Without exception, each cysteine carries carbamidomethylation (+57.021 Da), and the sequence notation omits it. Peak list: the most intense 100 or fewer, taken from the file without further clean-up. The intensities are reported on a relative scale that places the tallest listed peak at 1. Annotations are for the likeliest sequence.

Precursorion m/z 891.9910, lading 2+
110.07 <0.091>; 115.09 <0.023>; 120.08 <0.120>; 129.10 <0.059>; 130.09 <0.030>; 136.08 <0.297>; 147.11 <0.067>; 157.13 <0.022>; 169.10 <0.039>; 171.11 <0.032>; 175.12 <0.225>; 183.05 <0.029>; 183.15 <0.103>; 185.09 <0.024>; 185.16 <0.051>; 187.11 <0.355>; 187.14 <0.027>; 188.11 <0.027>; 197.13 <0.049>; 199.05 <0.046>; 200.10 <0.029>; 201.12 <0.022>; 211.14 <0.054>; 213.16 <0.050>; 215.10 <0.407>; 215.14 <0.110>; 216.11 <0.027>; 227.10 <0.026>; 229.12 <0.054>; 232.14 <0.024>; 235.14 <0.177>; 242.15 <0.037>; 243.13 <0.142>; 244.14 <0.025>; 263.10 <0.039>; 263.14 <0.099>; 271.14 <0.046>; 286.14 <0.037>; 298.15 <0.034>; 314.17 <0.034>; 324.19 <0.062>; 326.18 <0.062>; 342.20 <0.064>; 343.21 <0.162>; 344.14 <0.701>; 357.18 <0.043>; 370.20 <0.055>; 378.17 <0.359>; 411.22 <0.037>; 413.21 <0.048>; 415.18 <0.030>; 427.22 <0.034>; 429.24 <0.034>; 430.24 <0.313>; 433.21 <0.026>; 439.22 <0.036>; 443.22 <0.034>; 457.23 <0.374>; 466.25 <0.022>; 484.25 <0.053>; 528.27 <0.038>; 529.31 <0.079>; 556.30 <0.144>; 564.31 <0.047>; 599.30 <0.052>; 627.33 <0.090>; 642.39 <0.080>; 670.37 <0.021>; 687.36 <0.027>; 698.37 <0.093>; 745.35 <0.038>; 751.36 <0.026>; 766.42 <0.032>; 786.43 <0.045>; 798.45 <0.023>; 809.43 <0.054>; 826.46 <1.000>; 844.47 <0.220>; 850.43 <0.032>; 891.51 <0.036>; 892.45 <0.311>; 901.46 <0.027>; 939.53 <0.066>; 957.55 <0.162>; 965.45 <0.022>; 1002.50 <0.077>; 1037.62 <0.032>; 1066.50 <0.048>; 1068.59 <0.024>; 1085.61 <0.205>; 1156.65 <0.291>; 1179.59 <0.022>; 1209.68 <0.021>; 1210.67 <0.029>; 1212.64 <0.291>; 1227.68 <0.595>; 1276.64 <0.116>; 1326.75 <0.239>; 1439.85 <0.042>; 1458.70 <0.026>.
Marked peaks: 169.10 -> internal-PA, 171.11 -> internal-VA, 175.12 -> y1, 185.09 -> internal-SP, 185.16 -> internal-LV-CO, 187.11 -> a2, 188.11 -> a2 M+1, 200.10 -> internal-AQ, 201.12 -> internal-VE-CO, 213.16 -> internal-LV, 215.10 -> b2, 215.14 -> internal-EL-CO, 216.11 -> b2 M+1, 229.12 -> internal-VE, 242.15 -> internal-QL, 243.13 -> internal-EL, 244.14 -> internal-EL M+1, 271.14 -> internal-AAQ, 324.19 -> internal-VEL-H2O, 326.18 -> y3-NH3, 342.20 -> internal-VEL, 343.21 -> y3, 344.14 -> b3, 413.21 -> y4-NH3, 430.24 -> y4, 439.22 -> b4-H2O, 457.23 -> b4, 529.31 -> y5, 556.30 -> b5, 627.33 -> b6, 642.39 -> y6, 698.37 -> b7, 826.46 -> y7-H2O, 844.47 -> y7, 957.55 -> y8, 1068.59 -> y9-NH3, 1085.61 -> y9, 1156.65 -> y10, 1209.68 -> y11-H2O, 1210.67 -> y11-NH3, 1227.68 -> y11, 1326.75 -> y12, 1439.85 -> y13
Likeliest peptide: DVELVAAQLW(+15.99)LVSPAR
Probability correct: 90%
Not ruled out: none
Elemental formula: C81H131N21O24; Theoretical neutral mass: 1781.9676 Da; Explained intensity: 65%; Cleavages seen: 13 of 15; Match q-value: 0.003; Observed mass: 1781.967 Da

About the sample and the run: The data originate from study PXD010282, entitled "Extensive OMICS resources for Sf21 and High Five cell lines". Species listed for the study: Spodoptera frugiperda and Trichoplusia ni. Conditions of this sample: strain: Sf21; material: cells; extract: tryptic peptides, high pH reversed-phase prefractionated; method: MaxQuant Andromeda peak list, HCD FTMS. Proteins were digested with trypsin. Multiply charged fragments may be listed at their singly charged m/z, since the data were charge-deconvoluted.